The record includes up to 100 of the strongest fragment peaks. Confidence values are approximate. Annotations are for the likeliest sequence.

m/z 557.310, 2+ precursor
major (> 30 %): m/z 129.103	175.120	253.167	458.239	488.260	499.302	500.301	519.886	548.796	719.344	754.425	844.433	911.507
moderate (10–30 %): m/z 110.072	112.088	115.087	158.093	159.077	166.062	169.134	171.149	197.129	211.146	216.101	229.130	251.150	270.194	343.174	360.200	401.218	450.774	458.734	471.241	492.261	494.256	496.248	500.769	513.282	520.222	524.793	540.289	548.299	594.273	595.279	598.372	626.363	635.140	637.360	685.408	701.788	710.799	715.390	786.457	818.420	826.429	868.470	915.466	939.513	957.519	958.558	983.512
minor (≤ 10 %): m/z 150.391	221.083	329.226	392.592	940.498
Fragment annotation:
- 175.120: y1
- 360.200: y3
- 488.260: y4
- 715.390: y6
- 844.433: y7
- 500.769: y8 2+
- 270.194: b2
- 513.282: b4
- 626.363: b5
- 754.425: b6
- 868.470: b7
- 939.513: b8
- 158.093: y1-NH3
- 229.130: y2-NH3
- 343.174: y3-NH3
- 826.429: y7-H2O
- 983.512: y8-NH3
- 492.261: y8-NH3 2+
- 253.167: b2-NH3
- 598.372: a5
- 911.507: a8
- 548.796: precursor-NH3 2+
- 112.088: immonium R-NH3
Candidates, best first:
- LRENIQNAR, probability 99%
Molecular formula: C45H80N18O15
Bond coverage: 8 of 8
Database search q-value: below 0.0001
Source protein: Uncharacterized protein YPO0396 (SAMN02745219_02383, A0A1M6INZ1)
Observed mass: 1112.605 Da

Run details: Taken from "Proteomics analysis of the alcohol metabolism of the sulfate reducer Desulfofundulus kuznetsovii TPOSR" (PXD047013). This one is from Desulfofundulus sp. TPOSR. Cleavage enzyme: trypsin. Instrument: Orbitrap Exploris 480, HCD.